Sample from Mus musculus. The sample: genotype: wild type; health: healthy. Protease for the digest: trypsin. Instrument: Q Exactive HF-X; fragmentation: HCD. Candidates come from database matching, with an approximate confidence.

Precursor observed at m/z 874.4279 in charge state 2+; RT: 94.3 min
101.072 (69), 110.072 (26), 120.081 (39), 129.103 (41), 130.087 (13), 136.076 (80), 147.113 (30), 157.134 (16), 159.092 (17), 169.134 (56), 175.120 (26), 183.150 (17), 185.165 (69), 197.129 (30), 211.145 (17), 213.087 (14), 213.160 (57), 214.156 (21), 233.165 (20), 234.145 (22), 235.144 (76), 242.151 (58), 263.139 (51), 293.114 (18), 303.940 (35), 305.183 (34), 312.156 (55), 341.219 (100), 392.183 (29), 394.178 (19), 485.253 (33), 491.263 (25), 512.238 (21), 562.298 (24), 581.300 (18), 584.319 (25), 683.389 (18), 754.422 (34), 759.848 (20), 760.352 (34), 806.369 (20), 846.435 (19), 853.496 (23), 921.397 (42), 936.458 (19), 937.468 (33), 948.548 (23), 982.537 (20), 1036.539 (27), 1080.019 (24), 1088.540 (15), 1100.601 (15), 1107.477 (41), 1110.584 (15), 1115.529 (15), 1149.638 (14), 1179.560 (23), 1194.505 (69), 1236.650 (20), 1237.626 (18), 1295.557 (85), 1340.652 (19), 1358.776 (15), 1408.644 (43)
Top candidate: LFM(ox)DDQEVAVVYFR - 90%
Mods: oxidation on M3
Share of listed intensity explained: 23%
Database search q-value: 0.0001
Fragment annotation:
| m/z | ion |
|---|---|
| 101.072 | immonium Q |
| 120.081 | immonium F |
| 136.076 | immonium Y |
| 175.120 | y1 |
| 233.165 | a2 |
| 485.253 | y3 |
| 584.319 | y4 |
| 683.389 | y5 |
| 754.422 | y6 |
| 853.496 | y7 |
| 982.537 | y8 |
| 1110.584 | y9 |
| 1340.652 | y11 |
| 1408.644 | b12-H2O |
Apparently also in the isolation window: VLQLTSWDEDAWASK (2+, m/z 874.93): y1 147.113, b2 213.160, y2 234.145, y3 305.183, b3 341.219, y4 491.263, y5 562.298, y7 806.369, y8 921.397, y9 1107.477, y10 1194.505, y11 1295.557